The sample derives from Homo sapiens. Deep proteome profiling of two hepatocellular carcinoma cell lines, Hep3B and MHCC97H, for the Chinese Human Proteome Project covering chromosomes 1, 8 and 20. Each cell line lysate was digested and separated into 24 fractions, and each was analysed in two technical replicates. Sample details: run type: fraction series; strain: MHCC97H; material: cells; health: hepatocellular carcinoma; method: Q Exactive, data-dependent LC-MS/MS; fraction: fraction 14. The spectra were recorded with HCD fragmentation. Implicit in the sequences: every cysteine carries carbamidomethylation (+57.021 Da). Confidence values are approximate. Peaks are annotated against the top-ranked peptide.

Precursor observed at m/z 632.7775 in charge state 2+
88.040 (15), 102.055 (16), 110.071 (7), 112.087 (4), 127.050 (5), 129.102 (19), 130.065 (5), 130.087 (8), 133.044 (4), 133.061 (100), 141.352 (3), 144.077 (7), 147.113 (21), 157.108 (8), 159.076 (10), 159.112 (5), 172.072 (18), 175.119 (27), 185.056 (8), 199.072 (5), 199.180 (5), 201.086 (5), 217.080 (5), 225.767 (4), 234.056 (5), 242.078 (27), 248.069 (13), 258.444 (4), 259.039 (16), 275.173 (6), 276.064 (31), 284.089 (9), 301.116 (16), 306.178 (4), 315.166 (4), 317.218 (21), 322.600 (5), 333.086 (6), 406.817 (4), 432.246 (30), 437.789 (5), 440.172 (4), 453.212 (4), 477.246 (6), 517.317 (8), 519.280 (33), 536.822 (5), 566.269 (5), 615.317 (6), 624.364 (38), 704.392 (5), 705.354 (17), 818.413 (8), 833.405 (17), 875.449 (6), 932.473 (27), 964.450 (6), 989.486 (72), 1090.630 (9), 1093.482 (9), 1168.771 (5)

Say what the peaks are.
a1 = 88.040; y1-H2O = 129.102; y1-NH3 = 130.087; Imm-C(cam) = 133.044; y1 = 147.113; int(GGG) = 172.072; a2 = 248.069; b2 = 276.064; int(GGDA) = 301.116; y3 = 317.218; b3 = 333.086; y4 = 432.246; y5 = 519.280; y12-H2O++ = 566.269; y8 = 818.413; y9 = 875.449; y10 = 932.473; y11 = 989.486

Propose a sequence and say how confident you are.
DCGGGDALSN(deam)GIK (high, 99%)

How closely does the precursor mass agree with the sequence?
Theory gives m/z 632.7773; the error is then +0.2 ppm.

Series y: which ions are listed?
y1, y3, y4, y5, y8, y9, y10 and y11.